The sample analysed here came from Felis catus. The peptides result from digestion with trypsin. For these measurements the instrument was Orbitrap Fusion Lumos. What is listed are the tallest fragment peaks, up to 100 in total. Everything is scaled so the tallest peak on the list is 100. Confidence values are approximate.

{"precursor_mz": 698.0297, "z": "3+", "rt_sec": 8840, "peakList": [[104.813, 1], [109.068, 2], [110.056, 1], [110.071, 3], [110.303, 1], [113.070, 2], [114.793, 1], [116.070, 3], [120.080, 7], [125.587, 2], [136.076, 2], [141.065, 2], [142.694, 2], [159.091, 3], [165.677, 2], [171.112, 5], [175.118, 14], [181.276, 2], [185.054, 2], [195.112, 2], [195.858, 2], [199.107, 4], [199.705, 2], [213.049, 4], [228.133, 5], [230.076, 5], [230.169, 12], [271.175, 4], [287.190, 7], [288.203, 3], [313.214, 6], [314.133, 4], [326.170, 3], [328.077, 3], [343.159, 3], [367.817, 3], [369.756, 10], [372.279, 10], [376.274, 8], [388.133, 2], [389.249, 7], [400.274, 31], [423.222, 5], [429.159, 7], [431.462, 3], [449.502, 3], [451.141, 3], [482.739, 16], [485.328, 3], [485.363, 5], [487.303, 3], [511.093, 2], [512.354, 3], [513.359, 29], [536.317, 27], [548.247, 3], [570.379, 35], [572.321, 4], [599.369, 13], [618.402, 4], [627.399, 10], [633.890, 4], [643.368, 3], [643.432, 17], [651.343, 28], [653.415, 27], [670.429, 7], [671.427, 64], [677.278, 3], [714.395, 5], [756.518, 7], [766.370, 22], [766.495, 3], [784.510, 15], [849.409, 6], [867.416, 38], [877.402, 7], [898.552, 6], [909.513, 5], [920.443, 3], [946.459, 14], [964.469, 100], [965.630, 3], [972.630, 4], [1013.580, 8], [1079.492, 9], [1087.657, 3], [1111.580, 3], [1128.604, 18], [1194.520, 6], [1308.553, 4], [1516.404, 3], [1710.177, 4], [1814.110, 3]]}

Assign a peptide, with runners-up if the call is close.
[+229.1629]-GLLGTLNDDPTDDFTLR, probability 0.99

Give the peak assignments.
y1 = 175.118, y2 = 288.203, y3 = 389.249, y4 = 536.317, y5 = 651.343, y6 = 766.370, y7 = 867.416, y8 = 964.469, y8++ = 482.739, y9 = 1079.492, y10 = 1194.520, y11 = 1308.553, b1 = 287.190, b2 = 400.274, b3 = 513.359, b4 = 570.379, b5 = 671.427, b6 = 784.510, b7 = 898.552, b8 = 1013.580, b9 = 1128.604, y2-NH3 = 271.175, y7-H2O = 849.409, y8-H2O = 946.459, b5-H2O = 653.415, b6-H2O = 766.495, b9-NH3 = 1111.580, a2 = 372.279, a3 = 485.363, a5 = 643.432, a6 = 756.518, LG internal = 171.112, PT internal = 199.107, LN internal = 228.133, ND internal = 230.076, DPT internal = 314.133, LND internal = 343.159, DDPT internal = 429.159, PTDDFT internal = 677.278, immonium F = 120.080, cleaved tag = 230.169

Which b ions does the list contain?
b1, b2, b3, b4, b5, b6, b7, b8 and b9.

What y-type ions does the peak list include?
y1, y2, y3, y4, y5, y6, y7, y8, y9, y10 and y11.